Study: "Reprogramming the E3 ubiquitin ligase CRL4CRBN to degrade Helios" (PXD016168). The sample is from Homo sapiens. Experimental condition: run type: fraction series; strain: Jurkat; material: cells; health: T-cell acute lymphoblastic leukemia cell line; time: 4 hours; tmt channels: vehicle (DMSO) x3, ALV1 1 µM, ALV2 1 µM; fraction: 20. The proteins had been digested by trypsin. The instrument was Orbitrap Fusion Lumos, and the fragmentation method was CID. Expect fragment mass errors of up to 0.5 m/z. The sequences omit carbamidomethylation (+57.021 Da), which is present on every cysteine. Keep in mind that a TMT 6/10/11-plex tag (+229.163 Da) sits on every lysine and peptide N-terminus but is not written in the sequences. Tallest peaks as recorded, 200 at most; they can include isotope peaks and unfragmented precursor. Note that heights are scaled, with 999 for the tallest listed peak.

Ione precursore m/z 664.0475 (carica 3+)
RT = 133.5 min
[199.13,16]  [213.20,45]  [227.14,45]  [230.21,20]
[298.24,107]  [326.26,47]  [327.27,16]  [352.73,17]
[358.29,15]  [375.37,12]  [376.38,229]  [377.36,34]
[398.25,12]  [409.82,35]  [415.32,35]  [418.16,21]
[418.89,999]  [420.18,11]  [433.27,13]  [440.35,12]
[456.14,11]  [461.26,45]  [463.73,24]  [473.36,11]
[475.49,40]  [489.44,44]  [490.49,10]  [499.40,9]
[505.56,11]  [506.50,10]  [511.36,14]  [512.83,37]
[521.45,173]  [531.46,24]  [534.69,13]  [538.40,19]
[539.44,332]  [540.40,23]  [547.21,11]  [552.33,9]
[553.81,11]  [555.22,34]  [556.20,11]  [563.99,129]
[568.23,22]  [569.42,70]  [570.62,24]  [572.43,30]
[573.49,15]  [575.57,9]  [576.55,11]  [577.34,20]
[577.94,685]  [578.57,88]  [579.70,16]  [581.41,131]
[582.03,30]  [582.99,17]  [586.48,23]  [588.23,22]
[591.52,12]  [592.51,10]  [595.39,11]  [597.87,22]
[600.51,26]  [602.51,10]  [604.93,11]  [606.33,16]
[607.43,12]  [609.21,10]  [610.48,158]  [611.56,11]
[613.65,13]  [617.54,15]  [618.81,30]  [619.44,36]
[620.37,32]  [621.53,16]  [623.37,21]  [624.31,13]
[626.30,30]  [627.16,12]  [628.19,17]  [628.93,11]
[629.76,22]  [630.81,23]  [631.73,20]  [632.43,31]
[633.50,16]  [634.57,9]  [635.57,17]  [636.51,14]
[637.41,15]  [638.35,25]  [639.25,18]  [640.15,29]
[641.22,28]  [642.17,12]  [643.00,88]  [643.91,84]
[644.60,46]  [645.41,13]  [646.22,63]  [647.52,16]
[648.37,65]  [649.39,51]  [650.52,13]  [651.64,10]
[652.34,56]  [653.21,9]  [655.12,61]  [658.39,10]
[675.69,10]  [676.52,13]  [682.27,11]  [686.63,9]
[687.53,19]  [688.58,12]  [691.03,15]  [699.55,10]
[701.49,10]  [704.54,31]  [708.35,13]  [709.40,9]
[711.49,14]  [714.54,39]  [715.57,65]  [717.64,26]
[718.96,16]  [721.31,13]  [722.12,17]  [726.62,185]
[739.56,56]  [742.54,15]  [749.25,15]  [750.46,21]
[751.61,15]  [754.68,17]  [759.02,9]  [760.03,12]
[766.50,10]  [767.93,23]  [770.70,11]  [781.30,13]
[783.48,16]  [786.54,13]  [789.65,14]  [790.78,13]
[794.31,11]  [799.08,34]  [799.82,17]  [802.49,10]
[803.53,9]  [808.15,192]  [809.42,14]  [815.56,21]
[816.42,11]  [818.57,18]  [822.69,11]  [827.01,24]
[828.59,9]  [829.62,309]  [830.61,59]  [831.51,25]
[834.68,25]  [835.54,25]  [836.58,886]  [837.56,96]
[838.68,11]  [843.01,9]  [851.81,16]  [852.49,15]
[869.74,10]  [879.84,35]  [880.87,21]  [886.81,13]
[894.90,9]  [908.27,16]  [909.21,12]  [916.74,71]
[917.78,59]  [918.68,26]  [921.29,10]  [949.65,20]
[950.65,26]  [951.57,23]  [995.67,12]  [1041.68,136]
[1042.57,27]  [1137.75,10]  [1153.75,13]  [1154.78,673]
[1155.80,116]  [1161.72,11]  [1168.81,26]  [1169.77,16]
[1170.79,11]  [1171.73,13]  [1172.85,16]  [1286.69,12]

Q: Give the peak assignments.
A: y1 = 376.38; y2 = 539.44; y3 = 610.48; y4 = 739.56; y5 = 836.58; y5++ = 418.89; y6 = 949.65; y8++ = 581.41; b3 = 531.46; b4 = 644.60; b5 = 715.57; b6 = 829.62; b8 = 1041.68; b9 = 1154.78; b9++ = 577.94; b12++ = 726.62; b13++ = 808.15; y2-H2O or b8++ = 521.45; y1 13C = 377.36; y2 13C = 540.40; y3 13C = 611.56; b4 13C = 645.41; b6 13C = 830.61; b8 13C = 1042.57; b9 13C = 1155.80

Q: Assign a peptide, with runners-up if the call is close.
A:
1. STIIANPDIPEAYK | almost certain

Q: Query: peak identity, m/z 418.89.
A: The m/z 418.89 peak is y5++, meaning the last 5 residues (PEAYK), charge 2+.

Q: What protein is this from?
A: Replication protein A 70 kDa DNA-binding subunit (RPA1, P27694), residues 397 to 410.

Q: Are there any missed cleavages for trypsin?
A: Zero.

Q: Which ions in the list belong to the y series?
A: y1, y2, y3, y4, y5, y6 and y8.